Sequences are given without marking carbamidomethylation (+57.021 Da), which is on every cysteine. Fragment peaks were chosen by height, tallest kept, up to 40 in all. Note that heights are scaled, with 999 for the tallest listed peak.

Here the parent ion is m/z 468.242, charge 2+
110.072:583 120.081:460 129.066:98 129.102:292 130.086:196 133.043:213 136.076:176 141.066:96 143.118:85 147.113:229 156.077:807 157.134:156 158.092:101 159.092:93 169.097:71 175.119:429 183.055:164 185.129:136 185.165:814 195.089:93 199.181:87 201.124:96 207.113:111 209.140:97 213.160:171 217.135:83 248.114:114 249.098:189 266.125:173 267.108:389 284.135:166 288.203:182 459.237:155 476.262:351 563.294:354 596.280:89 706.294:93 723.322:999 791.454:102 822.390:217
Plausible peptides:
#1 IVCSPFGR, 99%
Modified residues: only the fixed ones
Elemental formula: C41H66N12O11S
Cleavages seen: 5 of 7
Precursor neutral mass: 934.469 Da
Matched peaks: [(175.119, "y1 +R"), (476.262, "y4 +PFG"), (563.294, "y5 +S"), (723.322, "y6 +C"), (822.390, "y7 +V"), (213.160, "b2 +IV"), (158.092, "y1-NH3"), (706.294, "y6-NH3"), (185.165, "a2"), (459.237, "precursor-H2O²⁺"), (120.081, "imm. F"), (133.043, "imm. C(cam)")]

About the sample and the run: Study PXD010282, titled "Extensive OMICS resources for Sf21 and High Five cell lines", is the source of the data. The study covers Spodoptera frugiperda and Trichoplusia ni. Sample conditions: strain: Sf21; material: cells; extract: tryptic peptides, high pH reversed-phase prefractionated; method: MaxQuant Andromeda peak list, HCD FTMS. The digest was prepared with trypsin. Where isotope peaks gave a fragment's charge, it was converted to its singly charged m/z.